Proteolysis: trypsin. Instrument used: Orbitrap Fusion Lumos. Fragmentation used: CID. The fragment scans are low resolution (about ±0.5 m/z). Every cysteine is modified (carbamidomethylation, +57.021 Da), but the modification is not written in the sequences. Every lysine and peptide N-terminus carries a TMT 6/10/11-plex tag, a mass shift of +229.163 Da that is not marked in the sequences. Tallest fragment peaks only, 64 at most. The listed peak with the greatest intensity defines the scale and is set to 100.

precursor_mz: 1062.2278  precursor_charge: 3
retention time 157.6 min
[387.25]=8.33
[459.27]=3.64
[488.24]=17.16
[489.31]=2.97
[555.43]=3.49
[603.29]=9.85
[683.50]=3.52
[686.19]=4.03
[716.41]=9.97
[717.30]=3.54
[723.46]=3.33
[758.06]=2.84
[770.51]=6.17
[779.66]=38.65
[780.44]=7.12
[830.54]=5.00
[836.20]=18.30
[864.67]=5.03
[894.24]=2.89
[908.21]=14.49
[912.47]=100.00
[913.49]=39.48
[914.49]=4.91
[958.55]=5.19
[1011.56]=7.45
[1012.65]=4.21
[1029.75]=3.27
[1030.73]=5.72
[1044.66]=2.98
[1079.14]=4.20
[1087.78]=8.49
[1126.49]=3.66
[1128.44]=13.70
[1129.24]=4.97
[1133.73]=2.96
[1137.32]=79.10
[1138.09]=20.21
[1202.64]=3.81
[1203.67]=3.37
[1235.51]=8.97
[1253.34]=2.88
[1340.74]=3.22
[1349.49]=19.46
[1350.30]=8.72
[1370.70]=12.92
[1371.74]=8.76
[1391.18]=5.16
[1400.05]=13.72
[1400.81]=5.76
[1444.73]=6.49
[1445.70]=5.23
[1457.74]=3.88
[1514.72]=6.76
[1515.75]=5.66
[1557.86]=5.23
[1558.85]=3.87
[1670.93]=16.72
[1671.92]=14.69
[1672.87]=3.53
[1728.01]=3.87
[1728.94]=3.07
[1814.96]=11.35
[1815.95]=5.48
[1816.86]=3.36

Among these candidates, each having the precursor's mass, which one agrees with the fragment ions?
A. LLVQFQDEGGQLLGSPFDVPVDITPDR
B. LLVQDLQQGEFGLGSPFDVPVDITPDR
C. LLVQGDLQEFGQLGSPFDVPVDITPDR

The peptide is LLVQFQDEGGQLLGSPFDVPVDITPDR (A). How many b and y ions match? 21 for A, 18 for B and 18 for C.

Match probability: 99%
Annotated peaks:
y3+: 387.25
y4+: 488.24
y6+: 716.41
y8+: 912.47
y9+: 1011.56
y10+: 1126.49
y12+: 1370.70
y13+: 1457.74
y14+: 1514.72
y14++: 758.06
b3+: 555.43
b4+: 683.50
b5+: 830.54
b6+: 958.55
b8+: 1202.64
b11+: 1444.73
b12+: 1557.86
b12++: 779.66
b13+: 1670.93
b13++: 836.20
b14+: 1728.01
b14++: 864.67
b15+: 1814.96
b15++: 908.21
b18++: 1087.78
b19++: 1137.32
b21++: 1235.51
b23++: 1349.49
b24++: 1400.05
y4+ isotope: 489.31
y6+ isotope: 717.30
y8+ isotope: 913.49
y9+ isotope: 1012.65
b8+ isotope: 1203.67
y12+ isotope: 1371.74
b11+ isotope: 1445.70
y14+ isotope: 1515.75
b12+ isotope: 1558.85
b13+ isotope: 1671.92
b14+ isotope: 1728.94
b15+ isotope: 1815.95